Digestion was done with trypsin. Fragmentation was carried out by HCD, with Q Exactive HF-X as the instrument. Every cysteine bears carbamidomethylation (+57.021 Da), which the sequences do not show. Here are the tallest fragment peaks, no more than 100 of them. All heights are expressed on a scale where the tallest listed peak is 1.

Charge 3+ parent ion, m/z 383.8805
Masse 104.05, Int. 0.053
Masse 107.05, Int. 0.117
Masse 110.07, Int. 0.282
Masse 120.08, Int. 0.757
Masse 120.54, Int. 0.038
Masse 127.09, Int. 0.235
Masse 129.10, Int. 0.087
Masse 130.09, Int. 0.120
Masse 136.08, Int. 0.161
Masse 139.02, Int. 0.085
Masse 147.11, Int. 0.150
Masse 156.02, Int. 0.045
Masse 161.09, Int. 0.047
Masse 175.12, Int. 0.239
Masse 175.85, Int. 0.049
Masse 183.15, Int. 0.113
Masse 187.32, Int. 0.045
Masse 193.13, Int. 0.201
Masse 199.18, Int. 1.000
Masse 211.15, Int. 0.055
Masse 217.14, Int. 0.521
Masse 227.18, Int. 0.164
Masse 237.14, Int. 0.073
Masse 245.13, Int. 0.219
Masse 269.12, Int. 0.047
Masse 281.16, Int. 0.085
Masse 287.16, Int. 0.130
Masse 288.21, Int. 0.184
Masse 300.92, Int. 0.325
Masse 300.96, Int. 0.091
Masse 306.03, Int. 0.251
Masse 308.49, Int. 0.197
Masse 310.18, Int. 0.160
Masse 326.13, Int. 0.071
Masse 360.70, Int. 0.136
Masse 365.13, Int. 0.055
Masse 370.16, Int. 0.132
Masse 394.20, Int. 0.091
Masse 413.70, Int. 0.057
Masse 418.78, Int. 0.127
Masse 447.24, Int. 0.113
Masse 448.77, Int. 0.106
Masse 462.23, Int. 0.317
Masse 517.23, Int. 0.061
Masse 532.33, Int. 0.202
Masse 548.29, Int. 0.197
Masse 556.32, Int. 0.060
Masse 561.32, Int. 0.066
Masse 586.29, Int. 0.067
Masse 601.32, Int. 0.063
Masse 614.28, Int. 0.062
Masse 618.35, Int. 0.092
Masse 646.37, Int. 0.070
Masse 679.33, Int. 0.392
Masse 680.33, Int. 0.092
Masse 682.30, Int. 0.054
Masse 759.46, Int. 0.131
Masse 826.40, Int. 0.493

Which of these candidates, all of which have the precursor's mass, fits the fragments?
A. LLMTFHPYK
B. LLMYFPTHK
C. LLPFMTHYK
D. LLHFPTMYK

LLPFMTHYK, listed as C.

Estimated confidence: almost certain
Peaks accounted for:
104.05	imm(M)
110.07	imm(H)
120.08	imm(F)
129.10	y1-H2O
130.09	y1-NH3
136.08	imm(Y)
147.11	y1
183.15	LP-CO internal
199.18	a2
211.15	LP internal
217.14	PF-CO internal
227.18	b2
245.13	PF internal
308.49	y7 3+
310.18	y2
370.16	MTH internal
413.70	y6 2+
447.24	y3
462.23	y7 2+
517.23	FMTH internal
548.29	y4
614.28	PFMTH internal
679.33	y5
826.40	y6